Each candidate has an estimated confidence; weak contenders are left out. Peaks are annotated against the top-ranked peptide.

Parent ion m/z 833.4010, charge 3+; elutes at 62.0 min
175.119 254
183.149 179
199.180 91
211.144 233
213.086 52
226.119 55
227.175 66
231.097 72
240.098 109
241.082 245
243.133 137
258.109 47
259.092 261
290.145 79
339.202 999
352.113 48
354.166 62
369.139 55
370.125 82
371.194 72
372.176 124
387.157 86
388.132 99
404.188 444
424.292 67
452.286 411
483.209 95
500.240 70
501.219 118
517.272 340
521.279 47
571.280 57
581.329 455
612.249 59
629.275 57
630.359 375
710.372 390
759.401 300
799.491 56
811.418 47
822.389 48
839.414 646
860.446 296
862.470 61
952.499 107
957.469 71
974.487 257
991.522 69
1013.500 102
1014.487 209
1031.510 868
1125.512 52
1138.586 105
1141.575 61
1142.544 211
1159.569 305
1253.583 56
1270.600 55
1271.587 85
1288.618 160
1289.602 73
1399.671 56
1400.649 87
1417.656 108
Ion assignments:
175.12,y1 +R
290.15,y2 +D
404.19,y3 +N
517.27,y4 +I
630.36,y5 +L
759.40,y6 +E
860.45,y7 +T
974.49,y8 +N
1031.51,y9 +G
1159.57,y10 +Q
1288.62,y11 +E
1417.66,y12 +E
211.14,b2 +[+26.0157]-IA
339.20,b3 +Q
452.29,b4 +L
581.33,b5 +E
710.37,b6 +E
839.41,b7 +E
952.50,b8 +L
387.16,y3-NH3
500.24,y4-NH3
371.19,y6-H2O 2+
957.47,y8-NH3
1013.50,y9-H2O
1014.49,y9-NH3
1142.54,y10-NH3
571.28,y10-H2O 2+
1270.60,y11-H2O
1271.59,y11-NH3
822.39,b7-NH3
183.15,a2
424.29,a4
811.42,a7
199.18,internal LI-CO
213.09,internal TE-H2O
227.18,internal LI
231.10,internal TE
240.10,internal EQ-H2O
241.08,internal EE-H2O
243.13,internal LE
258.11,internal EQ
259.09,internal EE
354.17,internal LEE-H2O
370.13,internal EEE-H2O
372.18,internal LEE
388.13,internal EEE
501.22,internal LEEE
Shortlist:
  [+26.0157]-IAQLEEELEEEQGNTELINDR	90%
Mods: an acetaldehyde adduct on the N-terminus | Monoisotopic mass: 2497.1820 Da | Mass error: -0.3 ppm | Intensity explained: 90% | Backbone bonds with an ion: 19 of 20 | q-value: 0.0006 | Protein match: Myosin-9 (Myh9, Q8VDD5) | Position in protein: 1731-1751 | Order not fixed by the main ion series: I1-A2

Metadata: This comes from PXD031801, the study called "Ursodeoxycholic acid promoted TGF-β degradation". Origin (species): Mus musculus. Proteolysis was carried out with trypsin. Tandem mass spectra were obtained on Orbitrap Fusion Lumos by means of HCD fragmentation.